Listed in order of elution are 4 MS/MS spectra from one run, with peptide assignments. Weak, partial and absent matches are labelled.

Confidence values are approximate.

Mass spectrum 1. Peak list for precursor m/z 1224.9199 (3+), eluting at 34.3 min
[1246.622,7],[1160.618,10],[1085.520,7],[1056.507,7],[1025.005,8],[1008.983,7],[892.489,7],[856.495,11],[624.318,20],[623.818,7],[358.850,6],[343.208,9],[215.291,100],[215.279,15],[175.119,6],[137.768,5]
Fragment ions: nothing assigned
Match: unknown

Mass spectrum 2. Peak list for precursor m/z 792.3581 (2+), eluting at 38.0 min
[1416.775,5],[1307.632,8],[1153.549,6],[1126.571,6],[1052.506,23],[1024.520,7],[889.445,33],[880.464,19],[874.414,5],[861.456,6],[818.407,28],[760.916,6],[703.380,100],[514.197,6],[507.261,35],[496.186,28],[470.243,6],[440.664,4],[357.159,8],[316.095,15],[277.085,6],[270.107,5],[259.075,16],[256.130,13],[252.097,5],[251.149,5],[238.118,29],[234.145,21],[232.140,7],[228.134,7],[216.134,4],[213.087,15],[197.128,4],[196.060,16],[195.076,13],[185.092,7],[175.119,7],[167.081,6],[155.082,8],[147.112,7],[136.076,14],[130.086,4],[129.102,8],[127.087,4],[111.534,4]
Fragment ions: nothing assigned
Match: no peptide assigned

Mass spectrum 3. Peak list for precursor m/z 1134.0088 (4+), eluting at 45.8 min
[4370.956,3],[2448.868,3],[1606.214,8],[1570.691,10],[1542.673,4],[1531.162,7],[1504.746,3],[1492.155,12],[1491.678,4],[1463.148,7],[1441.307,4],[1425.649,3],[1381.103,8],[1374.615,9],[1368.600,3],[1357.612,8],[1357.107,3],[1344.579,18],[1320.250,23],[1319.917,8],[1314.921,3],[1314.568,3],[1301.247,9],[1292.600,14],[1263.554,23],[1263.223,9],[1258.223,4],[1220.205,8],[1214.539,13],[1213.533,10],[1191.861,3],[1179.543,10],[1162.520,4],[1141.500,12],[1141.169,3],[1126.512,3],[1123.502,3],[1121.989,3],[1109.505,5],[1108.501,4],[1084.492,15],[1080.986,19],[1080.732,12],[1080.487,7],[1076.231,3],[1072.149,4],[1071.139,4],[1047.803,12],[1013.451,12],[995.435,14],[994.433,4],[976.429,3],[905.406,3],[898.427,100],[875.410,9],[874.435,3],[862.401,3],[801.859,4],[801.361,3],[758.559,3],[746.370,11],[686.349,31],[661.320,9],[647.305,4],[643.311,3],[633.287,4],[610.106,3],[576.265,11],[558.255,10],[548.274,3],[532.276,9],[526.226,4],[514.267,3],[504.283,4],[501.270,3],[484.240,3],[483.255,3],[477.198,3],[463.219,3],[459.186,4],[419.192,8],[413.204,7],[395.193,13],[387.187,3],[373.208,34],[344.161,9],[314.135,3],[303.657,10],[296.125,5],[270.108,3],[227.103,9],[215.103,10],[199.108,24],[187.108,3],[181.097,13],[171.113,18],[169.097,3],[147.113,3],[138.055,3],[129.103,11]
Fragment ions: nothing assigned
Match: not identified

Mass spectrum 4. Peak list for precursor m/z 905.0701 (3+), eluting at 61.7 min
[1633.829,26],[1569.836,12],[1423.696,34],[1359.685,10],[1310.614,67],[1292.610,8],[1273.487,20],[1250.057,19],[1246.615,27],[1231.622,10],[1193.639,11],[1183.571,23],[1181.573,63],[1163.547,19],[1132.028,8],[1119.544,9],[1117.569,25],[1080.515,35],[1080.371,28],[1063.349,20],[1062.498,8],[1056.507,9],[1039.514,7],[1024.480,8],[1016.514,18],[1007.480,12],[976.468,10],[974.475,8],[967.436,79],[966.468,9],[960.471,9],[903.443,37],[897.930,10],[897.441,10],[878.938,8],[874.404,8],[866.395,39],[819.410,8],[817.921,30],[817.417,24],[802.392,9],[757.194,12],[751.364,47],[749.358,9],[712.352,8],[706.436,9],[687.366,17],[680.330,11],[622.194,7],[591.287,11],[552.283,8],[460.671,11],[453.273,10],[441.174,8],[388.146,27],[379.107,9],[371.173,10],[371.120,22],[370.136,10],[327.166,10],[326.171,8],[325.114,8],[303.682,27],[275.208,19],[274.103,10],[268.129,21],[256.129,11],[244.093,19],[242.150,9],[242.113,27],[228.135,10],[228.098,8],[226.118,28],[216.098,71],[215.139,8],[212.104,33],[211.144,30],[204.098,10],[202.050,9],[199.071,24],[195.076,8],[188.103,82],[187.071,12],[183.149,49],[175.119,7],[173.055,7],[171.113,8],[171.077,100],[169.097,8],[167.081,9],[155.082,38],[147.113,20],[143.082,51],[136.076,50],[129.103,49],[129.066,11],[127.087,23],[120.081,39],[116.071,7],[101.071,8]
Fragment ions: nothing assigned
Match: not identified

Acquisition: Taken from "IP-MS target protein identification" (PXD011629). Sample conditions: material: SDS-PAGE gel band of immunoprecipitate; treatment: immunoprecipitation with monoclonal antibody; extract: antibody pull-down, in-gel digest. Enzyme: trypsin. Fragmentation method: HCD.